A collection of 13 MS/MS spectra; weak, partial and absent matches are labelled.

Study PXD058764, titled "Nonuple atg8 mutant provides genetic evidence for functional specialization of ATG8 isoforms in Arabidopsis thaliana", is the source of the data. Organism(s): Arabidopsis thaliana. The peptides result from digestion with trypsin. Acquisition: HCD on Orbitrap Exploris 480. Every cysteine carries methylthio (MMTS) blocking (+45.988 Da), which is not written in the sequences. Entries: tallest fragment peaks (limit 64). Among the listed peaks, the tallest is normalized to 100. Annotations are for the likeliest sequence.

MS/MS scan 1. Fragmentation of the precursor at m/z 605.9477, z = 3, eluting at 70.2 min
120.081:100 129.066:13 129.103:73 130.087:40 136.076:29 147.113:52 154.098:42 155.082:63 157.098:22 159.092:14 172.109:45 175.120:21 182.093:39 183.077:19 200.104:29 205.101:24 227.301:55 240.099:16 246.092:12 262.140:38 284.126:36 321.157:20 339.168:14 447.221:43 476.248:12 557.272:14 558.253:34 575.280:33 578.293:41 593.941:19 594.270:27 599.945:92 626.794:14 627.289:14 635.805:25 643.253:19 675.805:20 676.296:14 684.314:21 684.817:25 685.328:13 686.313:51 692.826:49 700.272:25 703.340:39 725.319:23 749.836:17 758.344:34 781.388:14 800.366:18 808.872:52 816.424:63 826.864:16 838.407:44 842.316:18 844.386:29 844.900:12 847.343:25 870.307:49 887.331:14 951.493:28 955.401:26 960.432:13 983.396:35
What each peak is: nothing assigned
Sequence: unassigned

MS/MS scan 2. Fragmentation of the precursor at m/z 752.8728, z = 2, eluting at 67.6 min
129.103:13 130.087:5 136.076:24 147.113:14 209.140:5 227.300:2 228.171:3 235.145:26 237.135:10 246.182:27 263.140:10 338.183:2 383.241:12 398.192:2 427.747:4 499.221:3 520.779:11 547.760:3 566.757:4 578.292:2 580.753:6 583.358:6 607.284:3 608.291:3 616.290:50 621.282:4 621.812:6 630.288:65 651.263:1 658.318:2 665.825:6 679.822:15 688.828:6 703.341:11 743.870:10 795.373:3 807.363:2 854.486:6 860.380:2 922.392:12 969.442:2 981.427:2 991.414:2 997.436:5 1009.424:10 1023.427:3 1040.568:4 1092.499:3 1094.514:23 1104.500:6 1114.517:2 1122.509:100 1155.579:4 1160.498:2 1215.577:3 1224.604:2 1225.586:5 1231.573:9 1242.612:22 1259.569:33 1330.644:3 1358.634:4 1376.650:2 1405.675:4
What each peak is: y1 +K 147.11; y2 +V 246.18; y3 +H 383.24; y5 +SL 583.36; y7 +RD 854.49; y7^2+ 427.75; y9^2+ +AD 520.78; y10 +D 1155.58; y10^2+ 578.29; y11 +S 1242.61; y11^2+ 621.81; y12 +Y 1405.68; y12^2+ 703.34; b2 +VY 263.14; b6 651.26; b7 +R 807.36; b8 +D 922.39; b9 +S 1009.42; b10 +L 1122.51; b11 +H 1259.57; b11^2+ 630.29; b12 +V 1358.63; b12^2+ 679.82; y1-18 129.10; y1-17 130.09; y2-18 228.17; y11-18 1224.60; y11-17 1225.59; b9-18 991.41; b10-18 1104.50; b11-18^2+ 621.28; a2 235.15; a9 981.43; a10 1094.51; a11 1231.57; a12 1330.64; precursor-18^2+ 743.87; int(HV-28) 209.14; int(HV) 237.14; int(SLH) 338.18; Y immonium 136.08
Sequence: VYSDADRDSLHVK
Reliability: confident
Molecular formula: C64H101N19O23; Calculated monoisotopic mass: 1503.7318 Da; Precursor mass error: -0.5 ppm

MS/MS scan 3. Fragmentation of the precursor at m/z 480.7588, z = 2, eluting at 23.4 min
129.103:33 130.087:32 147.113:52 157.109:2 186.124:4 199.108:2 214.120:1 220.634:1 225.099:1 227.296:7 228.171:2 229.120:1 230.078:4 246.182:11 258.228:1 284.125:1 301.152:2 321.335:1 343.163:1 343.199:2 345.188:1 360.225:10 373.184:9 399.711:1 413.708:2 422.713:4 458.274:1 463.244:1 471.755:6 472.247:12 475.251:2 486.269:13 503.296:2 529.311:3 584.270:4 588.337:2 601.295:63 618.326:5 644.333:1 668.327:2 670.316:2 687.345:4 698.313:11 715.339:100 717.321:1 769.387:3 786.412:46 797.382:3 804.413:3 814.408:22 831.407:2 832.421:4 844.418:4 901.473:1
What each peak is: y1 +K 147.11; y2 +V 246.18; y3 +N 360.23; y4 +D 475.25; y5 +I 588.34; y7 +SE 804.41; b3 +RSE 373.18; b4 +I 486.27; b5 +D 601.30; b5^2+ 301.15; b6 +N 715.34; b7 +V 814.41; y1-18 129.10; y1-17 130.09; y2-18 228.17; y3-17 343.20; b5-17 584.27; b6-17 698.31; b7-17 797.38; a3 345.19; a4 458.27; a6 687.35; a7 786.41; precursor-18^2+ 471.76; precursor-17^2+ 472.25; int(NV-28) 186.12; int(NV) 214.12; int(ID) 229.12; int(DN) 230.08; int(IDN) 343.16
Sequence: RSEIDNVK
Reliability: confident
Molecular formula: C39H69N13O15; Calculated monoisotopic mass: 959.5036 Da; Precursor mass error: -0.6 ppm; Protein: Keratin, type II cytoskeletal 1 (KRT1, P04264)

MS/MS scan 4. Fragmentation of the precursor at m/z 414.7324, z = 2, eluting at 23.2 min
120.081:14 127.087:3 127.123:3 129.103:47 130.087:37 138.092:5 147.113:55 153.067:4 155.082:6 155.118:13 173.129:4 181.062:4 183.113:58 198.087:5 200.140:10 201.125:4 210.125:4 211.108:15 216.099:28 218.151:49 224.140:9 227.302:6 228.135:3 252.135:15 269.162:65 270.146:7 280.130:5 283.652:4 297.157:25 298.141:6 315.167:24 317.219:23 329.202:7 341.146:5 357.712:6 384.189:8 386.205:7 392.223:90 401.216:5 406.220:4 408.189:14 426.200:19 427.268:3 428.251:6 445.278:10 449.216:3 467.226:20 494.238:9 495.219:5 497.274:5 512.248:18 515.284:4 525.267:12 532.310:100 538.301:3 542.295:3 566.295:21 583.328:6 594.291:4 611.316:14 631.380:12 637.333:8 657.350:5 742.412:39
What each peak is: y1 +K 147.11; y2 +A 218.15; y3 +V 317.22; y4 +Q 445.28; y5 +S 532.31; y6 +V 631.38; y7^2+ +T(-18.01) 357.71; b2 +NT(-18.01) 198.09; b3 +V 297.16; b4 +S 384.19; b5 +Q 512.25; b6 +V 611.32; y1-18 129.10; y1-17 130.09; y2-18 200.14; y2-17 201.13; y4-18 427.27; y4-17 428.25; y5-17 515.28; b2-17 181.06; b3-17 280.13; b5-18 494.24; b5-17 495.22; b6-17 594.29; a3 269.16; precursor-17^2+ 406.22; int(T(-18.01)V-28) 155.12; int(T(-18.01)V) 183.11; int(SQ) 216.10; int(QV) 228.14; int(T(-18.01)VS-18) 252.14; int(T(-18.01)VS) 270.15; int(VSQ) 315.17; int(SQVA) 386.21
Sequence: NT(-18.01)VSQVAK
Reliability: fairly confident
Molecular formula: C35H61N11O12; Calculated monoisotopic mass: 827.4501 Da; Precursor mass error: +0.2 ppm

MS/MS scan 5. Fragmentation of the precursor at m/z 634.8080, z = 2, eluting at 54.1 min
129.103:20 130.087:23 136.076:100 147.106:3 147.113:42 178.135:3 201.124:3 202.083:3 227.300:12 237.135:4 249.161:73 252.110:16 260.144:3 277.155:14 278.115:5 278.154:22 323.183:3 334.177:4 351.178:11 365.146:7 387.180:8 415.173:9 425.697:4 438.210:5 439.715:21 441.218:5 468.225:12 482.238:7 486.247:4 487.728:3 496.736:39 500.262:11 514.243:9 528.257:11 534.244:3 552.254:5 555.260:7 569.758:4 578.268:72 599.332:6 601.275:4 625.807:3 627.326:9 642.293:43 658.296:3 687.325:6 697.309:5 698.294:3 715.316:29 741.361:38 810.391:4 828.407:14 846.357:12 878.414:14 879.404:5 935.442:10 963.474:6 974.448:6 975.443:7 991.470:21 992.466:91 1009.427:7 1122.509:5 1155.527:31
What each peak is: y1 +K 147.11; y2 +M 278.15; y3 +Y 441.22; y4 +N 555.26; y5 +S 642.29; y6 +V 741.36; y7 +H 878.41; y7^2+ 439.72; y8 +G 935.44; y8^2+ 468.23; y9 +G 992.47; y9^2+ 496.74; y10 +Y 1155.53; y10^2+ 578.27; b2 +IY 277.16; b3 +G 334.18; b5 +GH 528.26; b6 +V 627.33; b8 +SN 828.41; b9 +Y 991.47; b10 +M 1122.51; y1-18 129.10; y1-17 130.09; y2-18 260.14; y9-17 975.44; y10-17^2+ 569.76; b8-18 810.39; b9-17 974.45; b9-17^2+ 487.73; a2 249.16; a5 500.26; a6 599.33; a9 963.47; precursor-18^2+ 625.81; int(SN) 202.08; int(HV) 237.14; int(GGH) 252.11; int(NY) 278.12; int(GGHV) 351.18; int(SNY) 365.15; int(YGGH) 415.17; int(HVSN) 438.21; Y immonium 136.08
Sequence: IYGGHVSNYMK
Reliability: confident
Molecular formula: C57H85N15O16S; Calculated monoisotopic mass: 1267.6019 Da; Precursor mass error: -0.4 ppm

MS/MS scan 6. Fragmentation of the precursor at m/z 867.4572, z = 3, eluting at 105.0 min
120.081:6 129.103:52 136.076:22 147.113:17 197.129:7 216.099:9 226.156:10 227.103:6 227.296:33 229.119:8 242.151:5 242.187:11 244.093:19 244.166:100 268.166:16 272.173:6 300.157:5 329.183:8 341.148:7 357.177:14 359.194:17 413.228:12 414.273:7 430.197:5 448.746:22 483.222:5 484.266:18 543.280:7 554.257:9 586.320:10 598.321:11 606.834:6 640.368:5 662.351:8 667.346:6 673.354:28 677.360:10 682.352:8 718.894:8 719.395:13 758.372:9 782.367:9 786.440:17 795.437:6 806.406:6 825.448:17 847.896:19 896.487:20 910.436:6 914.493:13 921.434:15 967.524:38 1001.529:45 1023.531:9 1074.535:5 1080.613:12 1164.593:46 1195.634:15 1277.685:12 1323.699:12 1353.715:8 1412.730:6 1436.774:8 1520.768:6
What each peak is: nothing assigned
Sequence: unidentified

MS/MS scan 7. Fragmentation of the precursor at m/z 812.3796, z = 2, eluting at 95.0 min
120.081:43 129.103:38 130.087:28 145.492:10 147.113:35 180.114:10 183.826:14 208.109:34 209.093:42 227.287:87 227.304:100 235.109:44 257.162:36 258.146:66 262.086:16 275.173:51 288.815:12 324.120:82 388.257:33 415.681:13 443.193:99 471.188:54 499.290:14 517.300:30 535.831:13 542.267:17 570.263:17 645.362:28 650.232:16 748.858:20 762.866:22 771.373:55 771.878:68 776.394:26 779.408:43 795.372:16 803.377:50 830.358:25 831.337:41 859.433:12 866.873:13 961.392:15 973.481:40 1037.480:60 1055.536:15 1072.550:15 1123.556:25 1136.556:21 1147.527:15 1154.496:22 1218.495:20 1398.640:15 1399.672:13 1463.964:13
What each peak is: y1 +K 147.11; y2 +Q 275.17; y3 +I 388.26; y4 +E 517.30; y5 +Q 645.36; y6 +M 776.39; y8 +NM(+15.99) 1037.48; y9 +V 1136.56; y11 +DF 1398.64; y1-18 129.10; y1-17 130.09; y2-18 257.16; y2-17 258.15; y4-18 499.29; y7-64 859.43; y8-64 973.48; y9-64 1072.55; b2-18 208.11; b2-17 209.09; b3-17 324.12; b4-17 471.19; b5-17 570.26; b7-18 830.36; b7-17 831.34; b8-18 961.39; b10-18 1218.50; precursor-18^2+ 803.38; int(NM(+15.99)) 262.09; F immonium 120.08
Sequence: QPDFVNM(+15.99)MQEIQK
Reliability: confident
Molecular formula: C69H110N18O23S2; Calculated monoisotopic mass: 1622.7433 Da; Precursor mass error: +0.9 ppm

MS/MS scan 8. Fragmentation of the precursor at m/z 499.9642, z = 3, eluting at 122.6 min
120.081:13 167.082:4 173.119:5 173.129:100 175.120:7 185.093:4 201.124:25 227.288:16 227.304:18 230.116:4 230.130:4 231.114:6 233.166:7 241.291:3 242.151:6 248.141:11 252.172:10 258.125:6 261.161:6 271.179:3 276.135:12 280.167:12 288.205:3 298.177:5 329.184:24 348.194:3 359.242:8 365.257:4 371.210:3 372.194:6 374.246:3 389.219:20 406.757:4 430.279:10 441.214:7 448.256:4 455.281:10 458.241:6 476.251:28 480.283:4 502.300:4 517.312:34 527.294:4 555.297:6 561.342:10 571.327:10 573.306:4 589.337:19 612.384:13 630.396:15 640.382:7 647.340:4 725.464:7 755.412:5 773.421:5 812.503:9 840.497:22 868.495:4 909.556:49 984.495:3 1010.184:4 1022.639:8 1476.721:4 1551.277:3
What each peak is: y1 +R 175.12; y2 +L 288.21; y3 +A 359.24; y4 +A 430.28; y5 +S 517.31; y6 +I 630.40; y8 +S(-18.01)I 812.50; y8^2+ 406.76; y9 +P 909.56; y9^2+ 455.28; y10 +L 1022.64; b2 +SL 201.12; b3 +Q 329.18; b4 +F 476.25; b5 +L 589.34; b7 +PS(-18.01) 755.41; b8 +I 868.50; y2-17 271.18; y6-18 612.38; y7-18 725.46; y12-18^2+ 640.38; b4-18 458.24; b5-18 571.33; a2 173.13; a4 448.26; a5 561.34; a8 840.50; int(PS(-18.01)) 167.08; int(SAA) 230.12; int(FL-28) 233.17; int(LQ) 242.15; int(QF-28) 248.14; int(FL) 261.16; int(QF) 276.14; int(LPS(-18.01)) 280.17; int(LQF) 389.22; int(PS(-18.01)IIS) 480.28; F immonium 120.08
Sequence: SLQFLPS(-18.01)IISAALR
Reliability: doubtful
Alternatives: SLQFLPSIIS(-18.01)AALR (doubtful)

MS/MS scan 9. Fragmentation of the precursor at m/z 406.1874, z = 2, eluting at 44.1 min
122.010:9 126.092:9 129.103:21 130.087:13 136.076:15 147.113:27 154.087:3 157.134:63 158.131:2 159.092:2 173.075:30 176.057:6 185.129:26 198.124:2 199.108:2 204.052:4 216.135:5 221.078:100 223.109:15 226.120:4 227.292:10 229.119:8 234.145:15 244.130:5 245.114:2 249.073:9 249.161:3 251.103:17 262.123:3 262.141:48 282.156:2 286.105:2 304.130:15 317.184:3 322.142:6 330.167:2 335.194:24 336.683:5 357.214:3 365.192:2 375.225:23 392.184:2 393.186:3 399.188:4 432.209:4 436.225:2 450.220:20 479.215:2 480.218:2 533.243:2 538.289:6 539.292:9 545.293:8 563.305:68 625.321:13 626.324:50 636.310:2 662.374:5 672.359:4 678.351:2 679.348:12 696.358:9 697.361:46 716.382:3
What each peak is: y1 +K 147.11; y2 +S 234.15; y3 +T 335.19; y4 +D 450.22; y5 +L 563.31; y5^2+ 282.16; y6 +V 662.37; b2 +CV 249.07; y1-18 129.10; y1-17 130.09; y2-18 216.14; y3-18 317.18; y4-18 432.21; y5-18 545.29; a1 122.01; a2 221.08; int(LDT) 330.17
Sequence: CVLDTSK
Reliability: confident
Molecular formula: C32H58N8O12S2; Calculated monoisotopic mass: 810.3616 Da; Precursor mass error: -1.6 ppm

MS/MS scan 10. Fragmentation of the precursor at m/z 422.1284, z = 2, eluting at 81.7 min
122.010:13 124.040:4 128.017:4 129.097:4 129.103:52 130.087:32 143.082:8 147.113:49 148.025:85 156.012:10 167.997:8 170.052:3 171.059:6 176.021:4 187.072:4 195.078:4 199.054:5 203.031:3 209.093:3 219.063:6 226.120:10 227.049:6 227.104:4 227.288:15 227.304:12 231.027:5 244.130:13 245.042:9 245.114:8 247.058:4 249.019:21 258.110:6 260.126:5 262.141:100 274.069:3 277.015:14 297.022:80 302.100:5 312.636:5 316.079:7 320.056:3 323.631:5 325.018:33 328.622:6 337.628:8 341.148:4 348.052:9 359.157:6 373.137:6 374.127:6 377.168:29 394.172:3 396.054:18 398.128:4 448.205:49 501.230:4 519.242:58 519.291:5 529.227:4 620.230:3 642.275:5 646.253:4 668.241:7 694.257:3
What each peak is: y1 +K 147.11; y2 +D 262.14; y3 +D 377.17; y4 +A 448.21; y5 +A 519.24; y5^2+ 260.13; y6 +C 668.24; b1 +(+26.02)-C 176.02; b2 +C 325.02; b3 +A 396.05; y1-18 129.10; y1-17 130.09; y2-18 244.13; y2-17 245.11; y3-18 359.16; y5-18 501.23; a1 148.03; a2 297.02; int(AA) 143.08; int(AD) 187.07; int(AAD) 258.11; int(ADD) 302.10; int(AADD) 373.14
Sequence: (+26.02)-CCAADDK
Reliability: fairly confident
Calculated monoisotopic mass: 842.2431 Da; Precursor mass error: -1.0 ppm; Protein: Albumin (ALB, P02769)

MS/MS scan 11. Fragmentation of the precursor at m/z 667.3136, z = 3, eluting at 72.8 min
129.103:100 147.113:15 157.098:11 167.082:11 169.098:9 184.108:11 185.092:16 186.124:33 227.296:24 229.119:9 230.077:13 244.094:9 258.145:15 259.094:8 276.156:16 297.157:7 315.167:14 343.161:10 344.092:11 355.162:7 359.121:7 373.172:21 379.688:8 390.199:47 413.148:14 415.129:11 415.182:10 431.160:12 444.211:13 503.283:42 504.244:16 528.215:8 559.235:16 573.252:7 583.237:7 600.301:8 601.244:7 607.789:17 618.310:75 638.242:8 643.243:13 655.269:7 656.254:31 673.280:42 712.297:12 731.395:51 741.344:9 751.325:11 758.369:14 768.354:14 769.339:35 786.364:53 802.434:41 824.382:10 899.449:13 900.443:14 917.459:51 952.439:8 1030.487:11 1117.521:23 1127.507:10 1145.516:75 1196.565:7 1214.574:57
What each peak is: y1 +K 147.11; y2 +E 276.16; y3 +N 390.20; y4 +I 503.28; y5 +D 618.31; y6 +L 731.40; y7 +A 802.43; y8 +D 917.46; y10 +S(-18.01)M 1117.52; y11 +P 1214.57; y11^2+ 607.79; b2 +GK 186.12; b3 +E 315.17; b4 +E 444.21; b5 +D 559.24; b6 +N 673.28; b7 +L 786.36; b9 +PS(-18.01) 952.44; y1-18 129.10; y2-18 258.15; y3-17 373.17; y5-18 600.30; y8-18 899.45; y9-18 1030.49; y11-18 1196.57; b2-17 169.10; b3-18 297.16; b6-18 655.27; b6-17 656.25; b7-18 768.35; b7-17 769.34; a7 758.37; int(PS(-18.01)) 167.08; int(LD) 229.12; int(DN) 230.08; int(NE) 244.09; int(EE) 259.09; int(DNL) 343.16; int(EDN) 359.12; int(PS(-18.01)MD) 413.15; int(DALD) 415.18
Sequence: GKEEDNLPS(-18.01)MDALDINEK
Reliability: leaning
Alternatives: GKEEDNLPSMD(-18.01)ALDINEK (doubtful)

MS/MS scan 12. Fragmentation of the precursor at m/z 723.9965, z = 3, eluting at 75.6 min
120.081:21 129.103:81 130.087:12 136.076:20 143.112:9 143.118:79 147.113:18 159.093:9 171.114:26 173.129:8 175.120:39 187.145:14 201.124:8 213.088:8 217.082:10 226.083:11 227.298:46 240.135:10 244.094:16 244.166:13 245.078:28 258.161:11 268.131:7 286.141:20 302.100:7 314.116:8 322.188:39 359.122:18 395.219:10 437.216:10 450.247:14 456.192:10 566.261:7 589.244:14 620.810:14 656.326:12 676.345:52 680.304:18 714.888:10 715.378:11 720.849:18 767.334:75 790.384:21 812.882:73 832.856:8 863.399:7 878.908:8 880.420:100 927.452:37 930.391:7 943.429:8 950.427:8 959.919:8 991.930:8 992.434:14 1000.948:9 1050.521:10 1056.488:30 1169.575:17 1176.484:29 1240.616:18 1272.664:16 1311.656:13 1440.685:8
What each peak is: y1 +R 175.12; y2 +F 322.19; y3 +D 437.22; y4 +E 566.26; y5 +N 680.30; y6 +S 767.33; y7 +L 880.42; y9 +GI 1050.52; b2 +NE 244.09; b11 1176.48; y7-17 863.40; b2-18 226.08; b8-17 930.39; int(DGI) 286.14; int(DEG) 302.10; int(NED) 359.12; F immonium 120.08
Sequence: NEKPSFDEGDGILSNEDFR as its M+1 isotope
Reliability: confident
Molecular formula: C92H137N25O36; Calculated monoisotopic mass: 2167.9658 Da

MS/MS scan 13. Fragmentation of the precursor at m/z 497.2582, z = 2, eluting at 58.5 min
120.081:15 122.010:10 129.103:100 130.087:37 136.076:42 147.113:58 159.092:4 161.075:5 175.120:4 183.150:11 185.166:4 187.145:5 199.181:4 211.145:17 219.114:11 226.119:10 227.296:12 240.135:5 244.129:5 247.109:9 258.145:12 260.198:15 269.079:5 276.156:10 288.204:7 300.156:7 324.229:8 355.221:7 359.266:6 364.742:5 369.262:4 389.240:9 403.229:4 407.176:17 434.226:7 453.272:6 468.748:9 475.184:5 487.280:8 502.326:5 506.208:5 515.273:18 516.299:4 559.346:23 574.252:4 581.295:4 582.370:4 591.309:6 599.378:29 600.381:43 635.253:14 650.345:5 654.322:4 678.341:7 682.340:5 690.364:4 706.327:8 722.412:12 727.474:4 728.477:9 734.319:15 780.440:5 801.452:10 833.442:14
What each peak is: y1 +K 147.11; y2 +I 260.20; y3 +V 359.27; y5 +AE 559.35; y6 +Y 722.41; y7^2+ +T(-18.01) 403.23; y8^2+ +M 468.75; b5 506.21; b6 +E 635.25; b7 +V 734.32; y1-18 129.10; y1-17 130.09; a2 161.08; a7 706.33; int(AEV) 300.16; Y immonium 136.08
Sequence: GMT(-18.01)YAEVIK
Reliability: fairly confident
Molecular formula: C45H72N10O13S; Calculated monoisotopic mass: 992.5001 Da; Precursor mass error: +1.8 ppm